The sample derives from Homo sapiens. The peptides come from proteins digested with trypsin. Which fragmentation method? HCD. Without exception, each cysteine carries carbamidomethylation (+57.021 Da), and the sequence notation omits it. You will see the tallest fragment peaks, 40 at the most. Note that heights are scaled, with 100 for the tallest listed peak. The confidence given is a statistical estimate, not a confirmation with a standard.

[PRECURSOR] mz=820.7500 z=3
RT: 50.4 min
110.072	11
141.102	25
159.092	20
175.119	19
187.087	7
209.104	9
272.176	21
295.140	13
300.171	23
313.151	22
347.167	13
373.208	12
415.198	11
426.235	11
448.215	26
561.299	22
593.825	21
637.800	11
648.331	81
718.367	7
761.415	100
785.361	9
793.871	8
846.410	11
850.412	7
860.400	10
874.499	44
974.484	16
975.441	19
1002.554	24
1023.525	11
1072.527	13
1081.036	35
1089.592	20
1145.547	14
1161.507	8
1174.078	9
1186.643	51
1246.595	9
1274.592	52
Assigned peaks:
m/z 761.415: y7
m/z 648.331: y6
m/z 1274.592: b10
m/z 1186.643: y11
m/z 874.499: y8
m/z 1081.036: y19 2+
m/z 448.215: y4
m/z 1002.554: y9
m/z 300.171: b2
m/z 561.299: y5
m/z 313.151: internal PSQ
m/z 272.176: a2
m/z 593.825: y11 2+
m/z 1089.592: y10
m/z 159.092: imm. W
m/z 175.119: y1
m/z 974.484: b7
m/z 1145.547: b9
m/z 1072.527: y19-NH3 2+
m/z 295.140: internal PSQ-H2O
m/z 347.167: y3
m/z 637.800: b10 2+
m/z 1023.525: y18 2+
m/z 415.198: b3
m/z 426.235: internal PSQI
m/z 1246.595: a10
m/z 1174.078: y20 2+
m/z 785.361: b13-NH3 2+
m/z 793.871: b13 2+
m/z 718.367: b5
m/z 850.412: b14 2+
Top candidate: IWDFRQQGNEPSQILSLTGDR
Reliability: near certain, 99%
Modifications: none | Elemental formula: C107H166N32O35 | Calculated monoisotopic mass: 2459.2193 Da | Precursor error: +3.6 ppm | Bonds covered: 16 of 20 | From protein: Nucleoporin Nup43 (NUP43, Q8NFH3) | Position in protein: 197-217 | Protein's organism: Homo sapiens | Order not fixed by the main ion series: F4-R5, G8-N9, G19-D20